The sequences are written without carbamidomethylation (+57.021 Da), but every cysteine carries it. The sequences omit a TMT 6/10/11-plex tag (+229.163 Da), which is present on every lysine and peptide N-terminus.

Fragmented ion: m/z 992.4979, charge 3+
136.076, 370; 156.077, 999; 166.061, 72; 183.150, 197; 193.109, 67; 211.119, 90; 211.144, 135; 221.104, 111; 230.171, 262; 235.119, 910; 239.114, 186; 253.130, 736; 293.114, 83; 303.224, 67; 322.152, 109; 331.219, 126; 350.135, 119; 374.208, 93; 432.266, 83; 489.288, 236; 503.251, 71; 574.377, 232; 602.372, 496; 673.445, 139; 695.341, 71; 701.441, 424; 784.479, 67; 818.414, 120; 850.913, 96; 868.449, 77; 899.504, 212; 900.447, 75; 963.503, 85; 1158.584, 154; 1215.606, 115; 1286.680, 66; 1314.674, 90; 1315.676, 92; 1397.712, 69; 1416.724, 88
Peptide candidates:
1. TTGIVM(+15.99)DSGDGVTHTVPIYEGYALPH (probable)
Molecular formula: C129[13C]4H204N31[15N]O43S | Precursor error: +4.5 ppm | Share of listed intensity explained: 89% | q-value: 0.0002 | Precursor neutral mass: 2974.472 Da | Cleavage: one end was not made by the enzyme | Residues the ladder does not order: M6-D7, S8-L24
Peak identities:
136.076 imm Y
156.077 y1
183.150 int(PI-CO)
211.119 int(TH-CO)
211.144 int(PI)
221.104 int(TH-H2O)
230.171 whole tag
235.119 y2-H2O
239.114 int(TH)
253.130 y2
293.114 int(YE)
303.224 a1
331.219 b1
350.135 int(YEG)
374.208 int(PIY)
432.266 b2
489.288 b3
503.251 int(PIYE)
574.377 a4
602.372 b4
673.445 a5
701.441 b5
784.479 b6-CH4SO
868.449 y16-H2O 2+
899.504 b7-CH4SO
963.503 b7
1158.584 b10-CH4SO
1215.606 b11-CH4SO
1314.674 b12-CH4SO
1315.676 b12-CH4SO 13C

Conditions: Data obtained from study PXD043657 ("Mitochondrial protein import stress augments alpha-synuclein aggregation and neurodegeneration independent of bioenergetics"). This one is from Mus musculus. Triton X-100 insoluble spinal cord fraction, EasyPep trypsin/Lys-C digestion, TMT labelling, pooled, high-pH reversed-phase fractionation into 8 fractions, 135 min nanoLC gradient, Orbitrap Fusion Lumos, MS2 at 50k resolution. Recorded for this sample: material: spinal cord, Triton X-100 insoluble fraction; extract: 0.5% Triton X-100 insoluble fraction. The protease used was trypsin. Recorded on Orbitrap Fusion Lumos.